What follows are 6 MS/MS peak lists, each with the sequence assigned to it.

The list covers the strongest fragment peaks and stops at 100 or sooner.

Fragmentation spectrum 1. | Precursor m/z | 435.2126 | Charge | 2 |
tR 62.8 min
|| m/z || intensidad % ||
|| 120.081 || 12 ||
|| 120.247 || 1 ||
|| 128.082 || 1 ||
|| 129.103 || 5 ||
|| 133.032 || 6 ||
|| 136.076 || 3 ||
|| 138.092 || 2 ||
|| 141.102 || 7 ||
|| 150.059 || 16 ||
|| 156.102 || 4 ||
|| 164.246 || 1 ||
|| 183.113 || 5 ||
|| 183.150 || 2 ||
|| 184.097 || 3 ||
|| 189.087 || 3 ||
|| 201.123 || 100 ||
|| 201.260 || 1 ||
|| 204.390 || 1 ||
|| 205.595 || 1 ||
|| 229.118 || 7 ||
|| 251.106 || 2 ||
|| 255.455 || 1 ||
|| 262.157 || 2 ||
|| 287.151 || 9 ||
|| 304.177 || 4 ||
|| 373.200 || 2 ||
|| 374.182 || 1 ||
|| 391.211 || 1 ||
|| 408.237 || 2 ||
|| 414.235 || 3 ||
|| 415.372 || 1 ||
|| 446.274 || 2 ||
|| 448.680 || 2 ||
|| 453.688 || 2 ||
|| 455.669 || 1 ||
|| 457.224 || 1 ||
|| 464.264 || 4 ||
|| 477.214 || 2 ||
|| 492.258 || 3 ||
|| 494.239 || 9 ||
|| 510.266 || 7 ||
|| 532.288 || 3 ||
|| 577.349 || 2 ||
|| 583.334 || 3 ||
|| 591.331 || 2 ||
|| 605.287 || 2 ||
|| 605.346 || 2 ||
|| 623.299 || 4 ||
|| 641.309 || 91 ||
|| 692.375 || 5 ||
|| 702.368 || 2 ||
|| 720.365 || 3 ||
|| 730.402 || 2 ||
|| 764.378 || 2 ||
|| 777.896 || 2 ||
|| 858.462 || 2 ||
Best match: DLFRSTM [near certain]
Molecular formula: C37H60N10O12S
Bond coverage: 5 of 6
Measured neutral mass: 868.411 Da
Peak identities:
150.059	y1
251.106	y2
494.239	y4
641.309	y5
229.118	b2
532.288	b4
720.365	b6
477.214	y4-NH3
623.299	y5-H2O
201.123	a2
692.375	a6
189.087	int ST
304.177	int FR
373.200	int FRS-H2O
391.211	int FRS
492.258	int FRST
120.081	immonium F

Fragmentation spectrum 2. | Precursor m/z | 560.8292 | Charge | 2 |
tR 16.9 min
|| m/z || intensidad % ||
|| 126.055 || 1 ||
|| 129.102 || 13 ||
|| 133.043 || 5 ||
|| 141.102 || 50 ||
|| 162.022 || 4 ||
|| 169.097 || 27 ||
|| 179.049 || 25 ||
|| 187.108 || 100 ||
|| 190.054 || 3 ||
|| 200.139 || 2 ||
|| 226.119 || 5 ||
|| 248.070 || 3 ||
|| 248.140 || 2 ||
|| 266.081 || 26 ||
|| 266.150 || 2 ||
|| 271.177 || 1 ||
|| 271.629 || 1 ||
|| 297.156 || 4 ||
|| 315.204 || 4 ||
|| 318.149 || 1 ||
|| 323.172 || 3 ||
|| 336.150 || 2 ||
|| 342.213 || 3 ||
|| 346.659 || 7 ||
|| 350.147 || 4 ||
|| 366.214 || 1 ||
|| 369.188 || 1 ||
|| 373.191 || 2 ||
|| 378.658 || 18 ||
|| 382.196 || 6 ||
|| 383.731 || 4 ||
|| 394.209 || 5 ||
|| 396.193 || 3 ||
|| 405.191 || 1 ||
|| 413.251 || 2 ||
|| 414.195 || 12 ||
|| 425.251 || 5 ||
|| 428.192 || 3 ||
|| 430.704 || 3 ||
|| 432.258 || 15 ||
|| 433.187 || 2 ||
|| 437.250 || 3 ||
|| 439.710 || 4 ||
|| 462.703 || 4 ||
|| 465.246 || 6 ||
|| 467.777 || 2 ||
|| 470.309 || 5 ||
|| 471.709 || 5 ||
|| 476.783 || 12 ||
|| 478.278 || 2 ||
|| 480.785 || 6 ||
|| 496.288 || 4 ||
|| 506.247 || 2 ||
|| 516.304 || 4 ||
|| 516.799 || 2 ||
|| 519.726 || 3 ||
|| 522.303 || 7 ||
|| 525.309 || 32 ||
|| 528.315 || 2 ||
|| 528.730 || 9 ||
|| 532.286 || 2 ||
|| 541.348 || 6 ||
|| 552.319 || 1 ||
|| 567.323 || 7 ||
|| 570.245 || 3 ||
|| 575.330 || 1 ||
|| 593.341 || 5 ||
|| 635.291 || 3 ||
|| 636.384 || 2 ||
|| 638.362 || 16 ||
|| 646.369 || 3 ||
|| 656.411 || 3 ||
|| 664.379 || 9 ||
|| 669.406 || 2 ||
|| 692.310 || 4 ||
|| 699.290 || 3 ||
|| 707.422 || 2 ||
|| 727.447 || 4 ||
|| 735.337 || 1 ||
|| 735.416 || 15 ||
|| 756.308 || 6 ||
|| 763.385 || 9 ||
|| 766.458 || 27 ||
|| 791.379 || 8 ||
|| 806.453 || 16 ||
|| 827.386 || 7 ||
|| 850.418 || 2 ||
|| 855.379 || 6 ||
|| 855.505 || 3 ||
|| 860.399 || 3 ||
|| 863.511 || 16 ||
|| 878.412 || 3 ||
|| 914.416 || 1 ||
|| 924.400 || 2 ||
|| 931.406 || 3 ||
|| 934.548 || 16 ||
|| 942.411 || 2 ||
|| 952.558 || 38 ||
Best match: APPQAKAAAKPA [near certain]
Molecular formula: C50H85N15O14
Bond coverage: 11 of 11
Measured neutral mass: 1119.644 Da
Peak identities:
187.108	y2
315.204	y3
528.315	y6
656.411	y7
727.447	y8
855.505	y9
952.558	y10
476.783	y10++
525.309	y11++
169.097	b2
266.150	b3
394.209	b4
465.246	b5
593.341	b6
664.379	b7
735.416	b8
806.453	b9
934.548	b10
467.777	b10++
516.304	b11++
516.799	y11-NH3++
248.140	b3-H2O
575.330	b6-H2O
646.369	b7-H2O
141.102	a2
366.214	a4
437.250	a5
636.384	a7
707.422	a8
552.319	precursor-NH3++
200.139	int AK
226.119	int PQ
271.177	int AKA
297.156	int PQA
323.172	int PPQ
342.213	int AKAA
425.251	int PQAK
496.288	int PQAKA
522.303	int PPQAK
567.323	int PQAKAA

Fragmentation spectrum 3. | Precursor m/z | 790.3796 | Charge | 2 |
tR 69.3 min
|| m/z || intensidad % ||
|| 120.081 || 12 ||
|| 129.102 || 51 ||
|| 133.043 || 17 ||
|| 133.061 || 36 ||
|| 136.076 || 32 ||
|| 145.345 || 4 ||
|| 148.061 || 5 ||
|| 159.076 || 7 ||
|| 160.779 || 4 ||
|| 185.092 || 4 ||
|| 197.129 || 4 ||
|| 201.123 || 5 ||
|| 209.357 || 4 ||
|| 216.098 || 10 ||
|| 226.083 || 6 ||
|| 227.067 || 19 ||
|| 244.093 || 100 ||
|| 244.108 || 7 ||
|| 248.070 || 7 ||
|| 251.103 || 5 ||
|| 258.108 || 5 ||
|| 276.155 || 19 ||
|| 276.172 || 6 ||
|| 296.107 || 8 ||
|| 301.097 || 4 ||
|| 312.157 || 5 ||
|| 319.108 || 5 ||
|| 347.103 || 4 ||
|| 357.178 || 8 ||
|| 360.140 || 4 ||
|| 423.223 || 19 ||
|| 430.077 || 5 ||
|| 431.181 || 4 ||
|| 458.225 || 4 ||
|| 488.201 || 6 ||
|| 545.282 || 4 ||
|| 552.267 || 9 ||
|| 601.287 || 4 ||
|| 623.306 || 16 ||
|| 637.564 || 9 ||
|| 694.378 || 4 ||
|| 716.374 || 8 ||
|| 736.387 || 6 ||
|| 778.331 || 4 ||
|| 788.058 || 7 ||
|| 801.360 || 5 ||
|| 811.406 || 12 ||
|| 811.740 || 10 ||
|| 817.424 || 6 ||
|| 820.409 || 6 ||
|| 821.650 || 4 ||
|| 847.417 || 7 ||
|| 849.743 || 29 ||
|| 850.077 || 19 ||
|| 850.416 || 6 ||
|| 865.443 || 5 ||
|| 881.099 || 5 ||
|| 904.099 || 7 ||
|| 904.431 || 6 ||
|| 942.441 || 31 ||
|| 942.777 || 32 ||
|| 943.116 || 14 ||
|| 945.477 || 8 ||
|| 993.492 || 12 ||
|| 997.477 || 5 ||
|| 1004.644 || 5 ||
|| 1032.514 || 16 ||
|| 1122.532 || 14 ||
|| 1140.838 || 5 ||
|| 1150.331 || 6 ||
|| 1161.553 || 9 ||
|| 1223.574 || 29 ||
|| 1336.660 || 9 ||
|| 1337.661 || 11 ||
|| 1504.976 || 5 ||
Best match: DQLTEEQIAEFKE [near certain]
Molecular formula: C68H106N16O27
Bond coverage: 10 of 12
Measured neutral mass: 1578.745 Da
Peak identities:
148.061	y1
276.155	y2
423.223	y3
552.267	y4
623.306	y5
736.387	y6
993.492	y8
1122.532	y9
1223.574	y10
1336.660	y11
244.093	b2
357.178	b3
458.225	b4
847.417	y7-NH3
226.083	b2-H2O
227.067	b2-NH3
216.098	a2
360.140	int TEE
488.201	int TEEQ
120.081	immonium F
1337.661	y11 13C

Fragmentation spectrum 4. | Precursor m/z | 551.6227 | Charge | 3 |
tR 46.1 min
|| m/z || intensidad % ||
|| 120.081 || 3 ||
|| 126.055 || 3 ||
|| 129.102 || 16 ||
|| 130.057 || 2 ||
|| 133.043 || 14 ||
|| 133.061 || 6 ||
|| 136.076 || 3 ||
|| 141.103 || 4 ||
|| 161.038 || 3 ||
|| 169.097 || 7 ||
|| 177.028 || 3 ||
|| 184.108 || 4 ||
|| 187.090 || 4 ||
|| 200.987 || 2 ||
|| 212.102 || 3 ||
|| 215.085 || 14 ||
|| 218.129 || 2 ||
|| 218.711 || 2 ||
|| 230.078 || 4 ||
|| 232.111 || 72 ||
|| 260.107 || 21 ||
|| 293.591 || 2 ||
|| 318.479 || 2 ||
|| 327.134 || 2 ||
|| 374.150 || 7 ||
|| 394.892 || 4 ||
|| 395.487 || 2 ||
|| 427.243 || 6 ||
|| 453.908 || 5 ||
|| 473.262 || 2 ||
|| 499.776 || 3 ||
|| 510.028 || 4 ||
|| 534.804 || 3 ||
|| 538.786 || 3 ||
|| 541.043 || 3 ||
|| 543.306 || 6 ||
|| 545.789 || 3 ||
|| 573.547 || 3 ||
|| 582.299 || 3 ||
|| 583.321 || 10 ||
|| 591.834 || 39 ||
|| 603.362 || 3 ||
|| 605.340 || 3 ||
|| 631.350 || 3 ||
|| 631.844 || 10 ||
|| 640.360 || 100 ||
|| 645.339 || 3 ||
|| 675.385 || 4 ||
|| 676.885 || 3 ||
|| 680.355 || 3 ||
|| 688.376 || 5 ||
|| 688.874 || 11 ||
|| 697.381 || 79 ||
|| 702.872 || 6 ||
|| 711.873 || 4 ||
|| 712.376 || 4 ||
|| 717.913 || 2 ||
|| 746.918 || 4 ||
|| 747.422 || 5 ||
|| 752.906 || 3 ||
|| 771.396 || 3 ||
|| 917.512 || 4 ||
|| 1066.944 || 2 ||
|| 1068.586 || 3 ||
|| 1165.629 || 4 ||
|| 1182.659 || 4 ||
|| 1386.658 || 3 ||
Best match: C(cam)VNPPPLAERRVSAS [very likely]
Molecular formula: C69H117N23O22S
Bond coverage: 6 of 14
Measured neutral mass: 1651.846 Da
Peak identities:
675.385	y6
543.306	y10++
1182.659	y11
591.834	y11++
640.360	y12++
427.243	y12+++
697.381	y13++
746.918	y14++
260.107	b2
374.150	b3
1068.586	y10-NH3
1165.629	y11-NH3
583.321	y11-NH3++
631.350	y12-H2O++
631.844	y12-NH3++
688.376	y13-H2O++
688.874	y13-NH3++
133.043	a1
232.111	a2
184.108	int NP-CO
212.102	int NP
747.422	y14++ 13C

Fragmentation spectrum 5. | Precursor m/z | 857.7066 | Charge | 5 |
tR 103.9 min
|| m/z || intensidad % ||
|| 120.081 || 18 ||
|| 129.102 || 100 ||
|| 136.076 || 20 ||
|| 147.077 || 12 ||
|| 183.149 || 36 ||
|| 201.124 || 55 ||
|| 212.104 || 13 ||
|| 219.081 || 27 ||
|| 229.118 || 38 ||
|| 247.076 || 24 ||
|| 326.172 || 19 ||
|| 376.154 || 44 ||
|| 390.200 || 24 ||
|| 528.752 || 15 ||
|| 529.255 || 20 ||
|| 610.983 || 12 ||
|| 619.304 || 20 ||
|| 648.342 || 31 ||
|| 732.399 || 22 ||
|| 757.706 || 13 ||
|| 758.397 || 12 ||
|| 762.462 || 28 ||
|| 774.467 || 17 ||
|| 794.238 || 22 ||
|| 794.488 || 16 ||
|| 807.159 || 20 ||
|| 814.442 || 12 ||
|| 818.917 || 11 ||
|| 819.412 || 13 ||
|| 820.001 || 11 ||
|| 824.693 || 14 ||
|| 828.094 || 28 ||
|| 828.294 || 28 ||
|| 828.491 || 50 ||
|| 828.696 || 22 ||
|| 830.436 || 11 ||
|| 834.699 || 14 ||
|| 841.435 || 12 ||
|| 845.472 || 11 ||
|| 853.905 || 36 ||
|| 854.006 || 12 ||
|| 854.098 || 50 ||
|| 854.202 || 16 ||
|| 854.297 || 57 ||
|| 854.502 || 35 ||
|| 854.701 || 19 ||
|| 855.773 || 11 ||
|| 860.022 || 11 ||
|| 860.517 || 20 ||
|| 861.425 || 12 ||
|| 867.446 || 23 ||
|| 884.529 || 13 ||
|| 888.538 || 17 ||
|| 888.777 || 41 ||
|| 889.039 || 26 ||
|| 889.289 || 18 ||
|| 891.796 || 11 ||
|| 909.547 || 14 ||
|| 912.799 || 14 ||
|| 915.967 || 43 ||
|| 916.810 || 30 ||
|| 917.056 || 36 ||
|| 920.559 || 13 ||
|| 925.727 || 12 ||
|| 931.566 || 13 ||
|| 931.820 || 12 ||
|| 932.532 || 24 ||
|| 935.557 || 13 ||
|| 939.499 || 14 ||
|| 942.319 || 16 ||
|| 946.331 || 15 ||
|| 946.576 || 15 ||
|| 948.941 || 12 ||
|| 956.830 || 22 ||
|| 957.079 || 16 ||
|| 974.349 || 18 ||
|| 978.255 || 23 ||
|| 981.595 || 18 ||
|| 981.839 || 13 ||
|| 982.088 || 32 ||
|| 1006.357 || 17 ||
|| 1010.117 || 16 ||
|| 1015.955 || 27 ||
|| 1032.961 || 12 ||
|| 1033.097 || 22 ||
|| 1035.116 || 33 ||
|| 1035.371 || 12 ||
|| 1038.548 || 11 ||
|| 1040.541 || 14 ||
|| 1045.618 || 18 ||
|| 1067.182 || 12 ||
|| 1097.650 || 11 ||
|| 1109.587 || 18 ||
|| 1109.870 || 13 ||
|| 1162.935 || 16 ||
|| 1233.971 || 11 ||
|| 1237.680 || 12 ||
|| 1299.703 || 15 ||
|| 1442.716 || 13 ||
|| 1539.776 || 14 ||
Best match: DMLVTKVTPRARALVPDTVKKELLQKIKTYLLTQKDQ picked at isotope +3 [very likely]
Molecular formula: C192H334N52O55S
Bond coverage: 12 of 36
Measured neutral mass: 4283.497 Da (M+3 peak)
Peak identities:
147.077	y1
390.200	y3
619.304	y5
732.399	y6
845.472	y7
1109.587	y9
1237.680	y10
860.517	y14++
917.056	y15++
1045.618	y17++
247.076	b2
932.532	b17++
219.081	a2
136.076	immonium Y

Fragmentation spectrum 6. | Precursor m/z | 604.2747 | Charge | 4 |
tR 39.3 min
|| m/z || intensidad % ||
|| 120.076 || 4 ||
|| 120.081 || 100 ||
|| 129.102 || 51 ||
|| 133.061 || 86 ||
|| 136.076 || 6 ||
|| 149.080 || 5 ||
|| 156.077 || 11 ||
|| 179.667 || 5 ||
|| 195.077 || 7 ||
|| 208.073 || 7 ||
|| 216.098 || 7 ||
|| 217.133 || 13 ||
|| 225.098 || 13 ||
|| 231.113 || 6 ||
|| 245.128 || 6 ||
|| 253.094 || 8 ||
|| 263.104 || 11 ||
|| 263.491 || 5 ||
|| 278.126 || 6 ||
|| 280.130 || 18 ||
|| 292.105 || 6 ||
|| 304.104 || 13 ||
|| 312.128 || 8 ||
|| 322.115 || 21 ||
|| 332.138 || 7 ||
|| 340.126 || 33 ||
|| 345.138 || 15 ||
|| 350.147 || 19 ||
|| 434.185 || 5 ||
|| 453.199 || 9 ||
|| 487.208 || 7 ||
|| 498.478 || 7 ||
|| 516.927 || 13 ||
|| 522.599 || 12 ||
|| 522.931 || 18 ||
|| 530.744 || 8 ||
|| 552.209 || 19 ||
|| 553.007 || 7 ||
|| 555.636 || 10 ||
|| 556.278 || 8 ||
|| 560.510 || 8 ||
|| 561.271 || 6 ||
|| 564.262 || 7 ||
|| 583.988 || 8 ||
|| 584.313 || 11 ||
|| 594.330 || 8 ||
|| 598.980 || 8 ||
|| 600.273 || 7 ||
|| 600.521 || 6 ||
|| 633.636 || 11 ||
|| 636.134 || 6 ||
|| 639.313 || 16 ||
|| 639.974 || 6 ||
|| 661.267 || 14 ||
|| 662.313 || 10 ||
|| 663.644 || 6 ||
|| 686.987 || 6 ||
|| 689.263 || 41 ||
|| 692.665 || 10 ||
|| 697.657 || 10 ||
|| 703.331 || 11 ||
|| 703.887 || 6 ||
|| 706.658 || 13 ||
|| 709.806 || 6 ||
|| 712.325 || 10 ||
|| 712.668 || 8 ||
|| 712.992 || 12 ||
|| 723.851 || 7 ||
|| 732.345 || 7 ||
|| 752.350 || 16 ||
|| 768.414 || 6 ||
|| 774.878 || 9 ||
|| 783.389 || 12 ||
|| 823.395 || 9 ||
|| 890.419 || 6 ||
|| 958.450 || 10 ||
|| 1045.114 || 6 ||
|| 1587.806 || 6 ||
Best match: DSHPDHPFTKEYHAKTNEFN [very likely]
Molecular formula: C107H148N30O35
Bond coverage: 6 of 19
Measured neutral mass: 2413.070 Da
Peak identities:
133.061	y1
280.130	y2
823.395	y7
340.126	b3
552.209	b5
689.263	b6
345.138	b6++
712.325	b18+++
263.104	y2-NH3
732.345	y12-H2O++
322.115	b3-H2O
312.128	a3
661.267	a6
216.098	int TN
217.133	int PF-CO
225.098	int SH
245.128	int PF
253.094	int DH
350.147	int HPD
487.208	int HPDH
120.081	immonium F
136.076	immonium Y

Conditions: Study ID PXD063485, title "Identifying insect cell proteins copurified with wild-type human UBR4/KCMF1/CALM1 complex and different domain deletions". Organism(s): Trichoplusia ni. Experimental condition: strain: High Five cells; material: purified recombinant human UBR4/KCMF1/CALM1 complex with copurified insect proteins; extract: HisTrap affinity and size-exclusion purification. Digestion of the proteins employed Asp-N. Mass spectrometer Orbitrap Exploris 480, fragmentation HCD.